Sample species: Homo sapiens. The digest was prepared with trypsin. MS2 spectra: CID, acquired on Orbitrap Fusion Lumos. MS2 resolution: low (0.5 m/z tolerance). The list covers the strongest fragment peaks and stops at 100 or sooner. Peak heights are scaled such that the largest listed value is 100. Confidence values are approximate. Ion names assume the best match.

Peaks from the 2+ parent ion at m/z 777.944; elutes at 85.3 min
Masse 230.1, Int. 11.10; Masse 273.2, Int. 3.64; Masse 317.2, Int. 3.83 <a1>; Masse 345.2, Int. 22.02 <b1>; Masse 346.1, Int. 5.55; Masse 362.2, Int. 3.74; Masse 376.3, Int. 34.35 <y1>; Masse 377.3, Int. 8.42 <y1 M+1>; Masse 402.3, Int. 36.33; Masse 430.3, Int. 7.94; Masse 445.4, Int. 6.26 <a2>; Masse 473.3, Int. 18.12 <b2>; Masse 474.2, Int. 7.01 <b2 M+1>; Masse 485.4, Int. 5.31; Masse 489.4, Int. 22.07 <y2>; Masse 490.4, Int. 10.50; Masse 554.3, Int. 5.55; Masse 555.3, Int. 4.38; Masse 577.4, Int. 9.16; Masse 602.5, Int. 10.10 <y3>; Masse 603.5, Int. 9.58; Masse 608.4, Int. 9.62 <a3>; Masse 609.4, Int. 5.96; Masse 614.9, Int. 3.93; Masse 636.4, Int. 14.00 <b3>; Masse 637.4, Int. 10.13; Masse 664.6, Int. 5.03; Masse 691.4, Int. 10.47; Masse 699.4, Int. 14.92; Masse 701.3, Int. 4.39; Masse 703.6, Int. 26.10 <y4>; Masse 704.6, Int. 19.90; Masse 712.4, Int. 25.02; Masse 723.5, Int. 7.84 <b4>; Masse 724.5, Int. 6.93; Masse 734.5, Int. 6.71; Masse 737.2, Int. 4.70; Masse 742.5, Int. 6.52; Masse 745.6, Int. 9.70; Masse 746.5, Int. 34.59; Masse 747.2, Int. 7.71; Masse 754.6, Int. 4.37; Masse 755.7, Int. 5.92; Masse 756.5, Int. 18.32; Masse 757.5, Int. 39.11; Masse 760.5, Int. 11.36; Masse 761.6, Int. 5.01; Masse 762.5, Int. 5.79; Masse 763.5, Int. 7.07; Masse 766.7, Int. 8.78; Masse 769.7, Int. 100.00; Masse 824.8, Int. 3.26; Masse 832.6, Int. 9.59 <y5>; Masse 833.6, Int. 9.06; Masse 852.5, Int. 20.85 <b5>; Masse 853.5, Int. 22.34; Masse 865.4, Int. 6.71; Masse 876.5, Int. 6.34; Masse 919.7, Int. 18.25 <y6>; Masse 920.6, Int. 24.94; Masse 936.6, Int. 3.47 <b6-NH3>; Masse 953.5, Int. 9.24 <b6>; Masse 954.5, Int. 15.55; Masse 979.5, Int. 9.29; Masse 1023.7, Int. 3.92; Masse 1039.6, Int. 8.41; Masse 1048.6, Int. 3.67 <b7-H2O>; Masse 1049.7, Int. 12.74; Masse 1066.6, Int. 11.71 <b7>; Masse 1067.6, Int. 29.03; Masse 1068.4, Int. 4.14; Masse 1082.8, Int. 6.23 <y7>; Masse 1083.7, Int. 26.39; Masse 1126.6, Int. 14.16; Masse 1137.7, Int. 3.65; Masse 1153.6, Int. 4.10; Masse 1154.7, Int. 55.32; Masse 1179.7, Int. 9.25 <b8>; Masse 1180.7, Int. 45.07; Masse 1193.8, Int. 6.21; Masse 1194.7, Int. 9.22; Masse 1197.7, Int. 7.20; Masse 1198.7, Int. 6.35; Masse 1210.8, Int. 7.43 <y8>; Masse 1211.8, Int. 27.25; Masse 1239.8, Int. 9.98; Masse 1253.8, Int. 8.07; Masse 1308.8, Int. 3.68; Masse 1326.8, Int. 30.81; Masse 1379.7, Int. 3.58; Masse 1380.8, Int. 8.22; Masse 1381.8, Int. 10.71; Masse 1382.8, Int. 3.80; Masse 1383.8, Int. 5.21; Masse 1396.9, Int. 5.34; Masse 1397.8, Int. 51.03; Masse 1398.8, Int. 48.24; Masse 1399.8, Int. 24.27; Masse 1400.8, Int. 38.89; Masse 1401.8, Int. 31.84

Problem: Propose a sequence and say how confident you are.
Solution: (tmt)-DQYSETLLK(tmt) (99%)